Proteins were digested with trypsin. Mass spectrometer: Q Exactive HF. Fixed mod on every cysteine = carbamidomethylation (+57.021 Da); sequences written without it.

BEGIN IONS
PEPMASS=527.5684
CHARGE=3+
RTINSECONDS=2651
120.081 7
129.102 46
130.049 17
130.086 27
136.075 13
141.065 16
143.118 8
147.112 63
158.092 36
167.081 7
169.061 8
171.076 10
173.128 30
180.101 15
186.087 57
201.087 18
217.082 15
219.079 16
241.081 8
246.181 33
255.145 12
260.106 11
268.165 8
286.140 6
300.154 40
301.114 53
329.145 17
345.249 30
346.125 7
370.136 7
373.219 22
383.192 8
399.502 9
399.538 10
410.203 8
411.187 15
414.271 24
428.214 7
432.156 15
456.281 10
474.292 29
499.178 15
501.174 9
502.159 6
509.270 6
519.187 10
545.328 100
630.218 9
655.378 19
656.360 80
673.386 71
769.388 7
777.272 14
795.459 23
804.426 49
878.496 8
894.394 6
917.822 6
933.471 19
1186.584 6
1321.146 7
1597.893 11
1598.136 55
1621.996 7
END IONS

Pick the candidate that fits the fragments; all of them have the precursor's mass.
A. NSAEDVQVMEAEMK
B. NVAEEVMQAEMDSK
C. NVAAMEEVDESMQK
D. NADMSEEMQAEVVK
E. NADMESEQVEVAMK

D
b and y ions matched to peaks: 1 for A, 1 for B, 1 for C, 14 for D and 7 for E.

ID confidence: confident, 99%
Ion assignments: 129.10: y1-H2O, 130.09: y1-NH3, 147.11: y1, 158.09: a2, 169.06: b2-NH3, 173.13: y3++, 186.09: b2, 201.09: internal AE, 217.08: internal SE, 219.08: internal MS, 246.18: y2, 260.11: internal MQ, 300.15: internal AEV, 301.11: b3, 329.15: internal QAE, 345.25: y3, 346.13: internal SEE, 428.21: internal QAEV, 432.16: b4, 456.28: y4-H2O, 474.29: y4, 501.17: b5-H2O, 502.16: b5-NH3, 519.19: b5, 545.33: y5, 630.22: b6-H2O, 655.38: y6-H2O, 656.36: y6-NH3, 673.39: y6, 777.27: b7, 804.43: y7, 933.47: y8